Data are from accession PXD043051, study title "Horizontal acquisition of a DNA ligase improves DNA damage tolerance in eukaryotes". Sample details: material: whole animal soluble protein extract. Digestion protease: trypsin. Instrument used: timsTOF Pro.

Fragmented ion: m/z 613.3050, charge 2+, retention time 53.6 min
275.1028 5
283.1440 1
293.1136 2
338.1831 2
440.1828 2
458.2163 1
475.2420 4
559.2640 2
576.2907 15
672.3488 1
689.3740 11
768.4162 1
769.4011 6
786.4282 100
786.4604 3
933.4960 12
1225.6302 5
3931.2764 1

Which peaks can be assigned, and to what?
ion	m/z
y2 +YR	338.1831
y3 +H	475.2420
y4 +T	576.2907
y5 +I	689.3740
y6 +P	786.4282
y7 +F	933.4960
b2 +[Acetyl]-SY	293.1136
b3 +F	440.1828
y3-NH3	458.2163
y4-NH3	559.2640
y5-NH3	672.3488
y6-H2O	768.4162
y6-NH3	769.4011
b2-H2O	275.1028

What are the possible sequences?
[Acetyl]-SYFPITHYR, 0.99

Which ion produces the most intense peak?
Identity of m/z 786.4282: y6 - the last 6 residues (PITHYR), charge 1+.